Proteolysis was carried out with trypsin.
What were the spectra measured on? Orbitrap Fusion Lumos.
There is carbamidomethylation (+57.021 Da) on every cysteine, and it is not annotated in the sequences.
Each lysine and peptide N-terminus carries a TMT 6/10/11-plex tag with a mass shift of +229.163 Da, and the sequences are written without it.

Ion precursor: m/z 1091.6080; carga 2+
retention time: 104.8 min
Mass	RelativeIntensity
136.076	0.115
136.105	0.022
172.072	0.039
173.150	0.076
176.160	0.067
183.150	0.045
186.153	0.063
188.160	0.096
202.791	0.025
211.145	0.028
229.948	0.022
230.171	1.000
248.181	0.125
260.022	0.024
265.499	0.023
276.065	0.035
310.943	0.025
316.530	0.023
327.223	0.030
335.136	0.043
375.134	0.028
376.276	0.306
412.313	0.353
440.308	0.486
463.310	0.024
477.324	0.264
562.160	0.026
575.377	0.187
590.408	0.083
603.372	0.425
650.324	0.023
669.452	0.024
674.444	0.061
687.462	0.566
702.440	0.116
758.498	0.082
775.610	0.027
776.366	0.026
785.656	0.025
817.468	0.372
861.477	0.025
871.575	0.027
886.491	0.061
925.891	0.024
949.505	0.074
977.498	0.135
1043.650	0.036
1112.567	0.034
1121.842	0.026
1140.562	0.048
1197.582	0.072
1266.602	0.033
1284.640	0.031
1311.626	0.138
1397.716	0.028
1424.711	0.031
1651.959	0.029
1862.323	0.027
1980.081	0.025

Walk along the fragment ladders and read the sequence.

At charge 2+, a precursor m/z of 1091.6080 gives a neutral mass of 2181.201 Da.

The y ladder begins at 19.018 (water plus a proton) and is read from the C-terminus:
y1 376.276: +357.258 = K(+229.16)
y2 477.324: +101.048 = T
y3 590.408: +113.084 = L/I
y4 687.462: +97.054 = P
y5 758.498: +71.036 = A
y6 871.575: +113.077 = L/I
Last y -> MH+ (whole peptide): 1310.63 = an open gap

b ladder, read from the N-terminal end, beginning with a proton (1.007):
b1 327.223: +326.216 = P with the terminal +229.16
b2 440.308: +113.085 = L/I
b3 603.372: +163.064 = Y
b4 702.440: +99.068 = V
b5 817.468: +115.028 = D
b6 977.498: +160.030 = C(+57.02)
b7 1140.562: +163.064 = Y
b8 1197.582: +57.020 = G
b9 1311.626: +114.044 = N
b10 1424.711: +113.085 = L/I

It matches PIYVDCYGNLAPLTK, which is 2181.191 Da by calculation. The masses do not tell L from I, so that choice is not read from the ladders.

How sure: confident, 99%
Annotation: 230.171 [tag ion], 687.462 [y4], 440.308 [b2], 603.372 [b3], 817.468 [b5], 412.313 [a2], 376.276 [y1], 477.324 [y2], 575.377 [a3], 1311.626 [b9], 977.498 [b6], 702.440 [b4], 136.076 [Imm-Y], 590.408 [y3], 758.498 [y5], 949.505 [a6], 1197.582 [b8], 674.444 [a4], 1140.562 [b7], 183.150 [int PL-CO], 335.136 [int YGN], 172.072 [int GN], 276.065 [int DC], 1112.567 [a7], 1424.711 [b10], 327.223 [b1], 375.134 [int VDC], 211.145 [int PL], 871.575 [y6], 669.452 [y4-H2O]